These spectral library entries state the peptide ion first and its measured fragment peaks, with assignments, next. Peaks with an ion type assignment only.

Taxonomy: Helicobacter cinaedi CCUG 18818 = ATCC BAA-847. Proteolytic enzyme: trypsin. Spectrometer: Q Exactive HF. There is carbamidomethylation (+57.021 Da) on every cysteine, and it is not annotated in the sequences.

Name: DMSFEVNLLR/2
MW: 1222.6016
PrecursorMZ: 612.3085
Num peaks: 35
104.053 5 imm. M
120.081 23 imm. F
175.119 24 y1
207.113 33 int. SF-CO
214.119 2 int. VN
219.080 93 a2
228.134 2 int. NL
229.064 4 b2-H2O
235.108 10 int. SF
247.075 32 b2
249.124 4 int. FE-CO
271.177 4 y2-NH3
277.117 7 int. FE
288.203 10 y2
316.095 23 b3-H2O
325.151 4 int. EVN-H2O
327.202 3 int. VNL
334.106 10 b3
343.162 4 int. EVN
346.139 3 int. SFE-H2O
364.152 7 int. SFE
384.257 2 y3-NH3
401.285 7 y3
463.162 2 b4-H2O
490.230 2 int. FEVN
498.304 7 y4-NH3
515.330 29 y4
597.375 4 y5-NH3
614.397 56 y5
725.429 6 y6-H2O
726.421 2 y6-NH3
743.440 78 y6
890.509 57 y7
959.531 6 y8-H2O
977.540 100 y8
Certainty: 0.99

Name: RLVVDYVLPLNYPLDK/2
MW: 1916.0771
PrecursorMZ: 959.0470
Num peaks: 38
129.102 12 y1-H2O
130.086 9 y1-NH3
136.076 17 imm. Y
147.113 14 y1
183.149 15 int. LP-CO
211.144 13 int. LP
244.130 6 y2-H2O
262.140 36 y2
325.187 29 int. PLN
326.170 23 int. PLD
375.223 8 y3
454.268 10 y4-H2O
468.330 4 b4
472.277 100 y4
479.792 4 b8++
488.251 9 int. PLNY
489.238 7 int. YPLD
566.332 5 b5-NH3
583.356 50 b5
617.333 5 y5-H2O
635.340 18 y5
723.411 6 b12++
746.421 8 b6
749.384 9 y6
817.494 8 a7
828.455 4 b7-NH3
845.488 31 b7
941.541 7 b8-NH3
950.536 5 p-NH3++
1072.607 6 y9
1140.717 10 a10
1168.712 14 b10
1254.764 5 a11
1282.754 32 b11
1334.732 6 y11
1417.819 46 a12
1445.816 29 b12
1770.990 6 b15
Certainty: 0.99